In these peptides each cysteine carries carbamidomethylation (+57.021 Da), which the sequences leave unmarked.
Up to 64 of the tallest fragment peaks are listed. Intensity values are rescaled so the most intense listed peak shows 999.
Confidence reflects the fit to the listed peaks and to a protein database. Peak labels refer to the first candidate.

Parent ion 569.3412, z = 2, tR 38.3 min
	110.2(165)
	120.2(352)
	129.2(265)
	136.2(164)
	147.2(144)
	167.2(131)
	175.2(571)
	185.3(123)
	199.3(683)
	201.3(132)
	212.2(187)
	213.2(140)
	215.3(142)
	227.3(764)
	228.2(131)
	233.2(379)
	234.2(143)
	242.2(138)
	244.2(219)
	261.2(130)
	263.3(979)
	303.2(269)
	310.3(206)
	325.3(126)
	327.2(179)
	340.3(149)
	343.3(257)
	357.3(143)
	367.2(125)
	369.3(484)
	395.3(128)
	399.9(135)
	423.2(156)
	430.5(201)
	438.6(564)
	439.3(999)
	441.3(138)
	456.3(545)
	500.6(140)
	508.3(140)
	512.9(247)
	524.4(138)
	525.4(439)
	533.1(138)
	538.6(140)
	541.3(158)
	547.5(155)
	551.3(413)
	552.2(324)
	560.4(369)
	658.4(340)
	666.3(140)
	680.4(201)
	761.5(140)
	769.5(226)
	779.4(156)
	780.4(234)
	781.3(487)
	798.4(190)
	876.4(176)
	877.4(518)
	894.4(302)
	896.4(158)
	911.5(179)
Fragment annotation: 175.2 -> y1; 199.3 -> a2; 227.3 -> b2; 340.3 -> b3; 369.3 -> y3; 399.9 -> y7++; 423.2 -> b4-H2O; 441.3 -> b4; 456.3 -> y8++; 508.3 -> y4-NH3; 512.9 -> y9++; 525.4 -> y4; 560.4 -> precursor-H2O++; 680.4 -> y6-NH3; 769.5 -> b7; 798.4 -> y7; 911.5 -> y8
Peptide: LLITGDRPPR
Match confidence: confident, 99%
Modified residues: none
Molecular formula: C50H88N16O14
Theoretical neutral mass: 1136.6666 Da
Error: +1.1 ppm
Matched intensity: 33%
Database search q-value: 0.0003

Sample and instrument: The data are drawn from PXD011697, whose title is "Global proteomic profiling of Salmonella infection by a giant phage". Sample: Salmonella phage SPN3US. Conditions of this sample: material: cells; medium: M9CA medium with glucose. Proteins were cut into peptides with trypsin. The spectra were recorded on Orbitrap Fusion Lumos. Fragments were measured at unit resolution, so match them within 0.5 m/z.